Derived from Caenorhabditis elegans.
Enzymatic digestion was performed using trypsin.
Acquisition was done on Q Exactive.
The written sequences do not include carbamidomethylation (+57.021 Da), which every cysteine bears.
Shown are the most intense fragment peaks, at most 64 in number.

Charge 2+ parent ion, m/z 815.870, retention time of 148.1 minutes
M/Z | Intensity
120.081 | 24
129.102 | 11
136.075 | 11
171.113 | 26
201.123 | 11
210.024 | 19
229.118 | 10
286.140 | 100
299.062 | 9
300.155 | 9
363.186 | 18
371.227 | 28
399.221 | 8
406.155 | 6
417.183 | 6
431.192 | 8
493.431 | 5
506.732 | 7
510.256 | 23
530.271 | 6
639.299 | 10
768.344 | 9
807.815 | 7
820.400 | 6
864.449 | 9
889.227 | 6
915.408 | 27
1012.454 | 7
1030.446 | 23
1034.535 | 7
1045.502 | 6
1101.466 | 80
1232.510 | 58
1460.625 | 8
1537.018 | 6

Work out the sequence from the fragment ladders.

The neutral mass is 1629.725 Da for the 2+ precursor at m/z 815.870.

y series, C-terminal residue first, counted from water plus a proton (19.018):
y? 363.186: +344.168 = an unread stretch
y? 510.256: +147.070 = F
y? 639.299: +129.043 = E
y? 768.344: +129.045 = E
y? 915.408: +147.064 = F
y? 1030.446: +115.038 = D
y? 1101.466: +71.020 = A
y? 1232.510: +131.044 = M
y? 1460.625: +228.115 = tentatively D + L/I, or E + V, order unknown
Whole peptide (MH+) minus the last y ion: 170.11 = tentatively A + V, or G + L/I, order unknown

Starting from a proton (1.007), the b series reads from the N-terminus:
b2 171.113: +170.106 = tentatively A + V, or G + L/I, order unknown
b3 286.140: +115.027 = D
b4 399.221: +113.081 = L/I
b5 530.271: +131.050 = M

Reading, N- to C-terminus: (170.106 Da)DLMADFEEF(344.168 Da) (unresolved stretches are given as masses). Each L may be isoleucine.

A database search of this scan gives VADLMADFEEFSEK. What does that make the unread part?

170.106 Da is VA, whose residues add up to 170.106.
344.168 Da is SEK, whose residues add up to 344.170.
Peptide mass: 1629.723 Da (calculated).

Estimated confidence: confident
Annotation: 363.186 (y3) | 510.256 (y4) | 639.299 (y5) | 768.344 (y6) | 915.408 (y7) | 1030.446 (y8) | 1101.466 (y9) | 1232.510 (y10) | 1460.625 (y12) | 171.113 (b2) | 286.140 (b3) | 399.221 (b4) | 530.271 (b5) | 129.102 (y1-H2O) | 371.227 (a4) | 201.123 (internal DL-CO) | 229.118 (internal DL) | 300.155 (internal ADL) | 431.192 (internal ADLM) | 120.081 (imm. F)